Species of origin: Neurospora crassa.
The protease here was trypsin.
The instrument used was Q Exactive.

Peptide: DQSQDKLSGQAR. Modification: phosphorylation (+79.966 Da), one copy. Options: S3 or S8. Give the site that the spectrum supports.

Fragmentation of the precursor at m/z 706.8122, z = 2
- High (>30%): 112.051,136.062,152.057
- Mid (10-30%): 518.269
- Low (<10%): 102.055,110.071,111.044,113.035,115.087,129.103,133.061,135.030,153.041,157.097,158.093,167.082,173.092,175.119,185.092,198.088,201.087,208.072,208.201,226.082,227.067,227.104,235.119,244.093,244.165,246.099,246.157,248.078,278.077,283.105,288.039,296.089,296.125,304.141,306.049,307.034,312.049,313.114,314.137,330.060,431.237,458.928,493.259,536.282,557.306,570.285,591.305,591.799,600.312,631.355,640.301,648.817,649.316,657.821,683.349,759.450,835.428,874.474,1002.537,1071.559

The site of modification is S3; the peptide is DQS[+79.9663]QDKLSGQAR. The observation of y5 at 518.269, y6 at 631.355 and y7 at 759.450 is consistent with S3 and inconsistent with S8.

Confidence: firm
Matched peaks: [(158.093, "y1-NH3"), (175.119, "y1"), (226.082, "b2-H2O"), (227.067, "b2-NH3"), (244.093, "b2"), (246.157, "y2"), (313.114, "b3-H3PO4"), (431.237, "y4"), (493.259, "y9-NH3^2+"), (518.269, "y5"), (536.282, "y10-H3PO4^2+"), (600.312, "y11-H3PO4^2+"), (631.355, "y6"), (640.301, "y11-H2O^2+"), (657.821, "precursor-H3PO4^2+"), (759.450, "y7"), (874.474, "y8"), (1002.537, "y9"), (1071.559, "y10-H3PO4")]